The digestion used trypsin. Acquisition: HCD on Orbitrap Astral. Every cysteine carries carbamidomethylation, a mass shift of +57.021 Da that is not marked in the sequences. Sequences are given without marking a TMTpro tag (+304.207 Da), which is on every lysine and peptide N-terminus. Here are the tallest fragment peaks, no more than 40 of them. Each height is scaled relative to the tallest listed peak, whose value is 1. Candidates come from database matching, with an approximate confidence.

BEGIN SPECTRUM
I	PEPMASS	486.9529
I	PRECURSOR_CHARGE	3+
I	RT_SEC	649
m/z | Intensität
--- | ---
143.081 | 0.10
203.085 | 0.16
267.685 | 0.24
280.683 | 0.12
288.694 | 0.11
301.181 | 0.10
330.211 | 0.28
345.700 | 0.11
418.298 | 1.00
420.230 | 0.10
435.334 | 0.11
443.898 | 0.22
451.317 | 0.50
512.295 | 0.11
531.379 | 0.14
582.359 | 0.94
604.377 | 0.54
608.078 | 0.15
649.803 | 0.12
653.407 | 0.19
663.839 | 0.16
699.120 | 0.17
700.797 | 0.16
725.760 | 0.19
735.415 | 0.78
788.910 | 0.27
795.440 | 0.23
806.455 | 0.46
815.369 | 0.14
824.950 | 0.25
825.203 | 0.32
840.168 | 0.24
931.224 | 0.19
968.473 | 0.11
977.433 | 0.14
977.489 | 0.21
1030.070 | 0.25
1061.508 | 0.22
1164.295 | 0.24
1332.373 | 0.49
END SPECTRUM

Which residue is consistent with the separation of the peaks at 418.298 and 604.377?
The residue matching the gap of 186.079 is tryptophan (W), residue mass 186.079.

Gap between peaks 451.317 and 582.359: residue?
Gap 131.042: methionine (M), residue mass 131.040.

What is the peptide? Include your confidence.
LWMAAMK - 99%

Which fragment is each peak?
143.08 internal AA, 203.09 internal MA, 418.30 b1, 451.32 y1, 582.36 y2, 604.38 b2, 735.42 b3, 806.46 b4

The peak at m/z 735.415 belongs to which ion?
It is b3 at m/z 735.415: the first 3 residues (LWM), charge 1+.

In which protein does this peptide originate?
Glutathione S-transferase omega-1 (GSTO1, P78417), residues 201 to 207.